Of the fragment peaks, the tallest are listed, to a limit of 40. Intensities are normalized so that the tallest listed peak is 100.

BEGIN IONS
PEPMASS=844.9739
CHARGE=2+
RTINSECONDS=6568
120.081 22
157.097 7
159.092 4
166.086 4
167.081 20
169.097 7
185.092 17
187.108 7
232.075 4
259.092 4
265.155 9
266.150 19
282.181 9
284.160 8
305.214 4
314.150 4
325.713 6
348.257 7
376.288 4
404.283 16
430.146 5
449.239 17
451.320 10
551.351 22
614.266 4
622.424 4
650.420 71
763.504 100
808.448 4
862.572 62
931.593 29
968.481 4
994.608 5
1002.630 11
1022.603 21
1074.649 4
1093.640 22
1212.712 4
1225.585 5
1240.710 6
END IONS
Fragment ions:
- 120.081: imm(F)
- 157.097: int(PS-CO)
- 166.086: y1
- 167.081: int(PS-H2O)
- 169.097: int(SV-H2O)
- 185.092: int(PS)
- 187.108: int(SV)
- 232.075: int(C(cam)A)
- 265.155: y2
- 266.150: int(PSV-H2O)
- 284.160: int(PSV)
- 305.214: tag ion
- 376.288: a1
- 404.283: b1
- 449.239: y4
- 551.351: b2
- 622.424: a3
- 650.420: b3
- 763.504: b4
- 862.572: b5
- 994.608: a6
- 1022.603: b6
- 1093.640: b7
- 1212.712: a8
- 1240.710: b8
Best match: (tmtpro)-VFVLVC(cam)AFPSVF
Estimated confidence: 99%
PTMs: a TMTpro tag on the N-terminus and carbamidomethylation on C6
Elemental formula: C77[13C]7H126N14[15N]2O18S
Mass error: +0.0 ppm
Backbone bonds with an ion: 10 of 11
Source protein: Synaptic vesicle glycoprotein 2A (Sv2a, Q02563)
Protein's organism: Rattus norvegicus
Precursor neutral mass: 1687.933 Da
Peptide ends: one end was not made by the enzyme
Order taken from the database: P9-S10

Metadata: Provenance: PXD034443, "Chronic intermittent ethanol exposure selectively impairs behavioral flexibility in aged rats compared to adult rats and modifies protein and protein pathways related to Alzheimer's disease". The sample comes from Rattus norvegicus. Conditions of this sample: material: hippocampus; time: young adult (8 weeks old at start); tmt mix: ethanol gavage and water gavage rats; fraction: 7. Proteins were proteolysed with trypsin. The instrument was Q Exactive HF.